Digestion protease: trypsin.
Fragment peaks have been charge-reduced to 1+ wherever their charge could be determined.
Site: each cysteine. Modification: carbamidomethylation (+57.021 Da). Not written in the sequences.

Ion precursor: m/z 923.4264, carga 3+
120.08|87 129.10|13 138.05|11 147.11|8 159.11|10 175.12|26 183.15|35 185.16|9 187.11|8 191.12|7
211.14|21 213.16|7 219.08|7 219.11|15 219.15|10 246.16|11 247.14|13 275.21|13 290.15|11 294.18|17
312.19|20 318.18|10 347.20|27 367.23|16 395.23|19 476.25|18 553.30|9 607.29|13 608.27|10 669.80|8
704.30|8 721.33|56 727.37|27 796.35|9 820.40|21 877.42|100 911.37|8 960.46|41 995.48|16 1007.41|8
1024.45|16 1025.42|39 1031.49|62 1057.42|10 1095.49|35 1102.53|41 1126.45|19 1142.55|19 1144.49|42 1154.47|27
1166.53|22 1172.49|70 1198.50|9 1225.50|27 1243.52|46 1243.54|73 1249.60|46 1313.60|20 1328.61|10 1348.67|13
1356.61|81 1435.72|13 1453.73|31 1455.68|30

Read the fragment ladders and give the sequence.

Precursor: m/z 923.4264; charge: 3+; neutral mass: 2767.257 Da.

Beginning at water plus a proton (19.018), read the y ions from the C-terminus:
y1 175.12: +156.10 = R
y2 246.16: +71.04 = A
y3 347.20: +101.04 = T
y4 476.25: +129.05 = E
y5 607.29: +131.04 = M
y6 721.33: +114.04 = N
y7 820.40: +99.07 = V
y8 877.42: +57.02 = G
y9 1024.45: +147.03 = M(+15.99)
y10 1095.49: +71.04 = A
y11 1166.53: +71.04 = A
y12 1313.60: +147.07 = F
End of the y ladder to MH+: 1454.66 = unidentified residues

From the N-terminus, the b series, with one proton (1.007) as its origin:
b2 187.11: +186.10 = a gap that could be S + V
b? 796.35: +609.24 = unidentified residues
b? 911.37: +115.02 = D
b? 1025.42: +114.05 = N
b? 1172.49: +147.07 = F
b? 1243.52: +71.03 = A
b? 1356.61: +113.09 = L/I
b? 1455.68: +99.07 = V

Result: [186.10][609.24]DNFALVFAAM[Oxidation]GVNMETAR, incomplete where a mass is shown. Leu and Ile weigh the same, so both are written L.

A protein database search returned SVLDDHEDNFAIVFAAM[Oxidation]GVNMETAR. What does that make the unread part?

The gap of 186.10 is SV, calculated 186.100.
The gap of 609.24 is LDDHE, calculated 609.239.
Calculated mass 2767.258 Da; observed 2767.257 Da.

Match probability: 0.99
Interpreted peaks: [(120.08, "imm F"), (159.11, "a2"), (175.12, "y1"), (185.16, "VL-CO internal"), (187.11, "b2"), (191.12, "FA-CO internal"), (213.16, "VL internal"), (219.08, "AM[Oxidation] internal"), (219.11, "FA internal"), (219.15, "VF-CO internal"), (246.16, "y2"), (247.14, "VF internal"), (290.15, "FAA internal"), (318.18, "VFA internal"), (347.20, "y3"), (476.25, "y4"), (607.29, "y5"), (669.80, "b12-H2O^2"), (704.30, "y6-NH3"), (721.33, "y6"), (796.35, "b7"), (820.40, "y7"), (877.42, "y8"), (911.37, "b8"), (960.46, "y9-CH4SO"), (1007.41, "b9-H2O"), (1024.45, "y9"), (1025.42, "b9"), (1031.49, "y10-CH4SO"), (1095.49, "y10"), (1102.53, "y11-CH4SO"), (1144.49, "a10"), (1154.47, "b10-H2O"), (1166.53, "y11"), (1172.49, "b10"), (1225.50, "b11-H2O"), (1243.52, "b11"), (1249.60, "y12-CH4SO"), (1313.60, "y12"), (1328.61, "a12"), (1348.67, "y13-CH4SO"), (1356.61, "b12"), (1455.68, "b13")]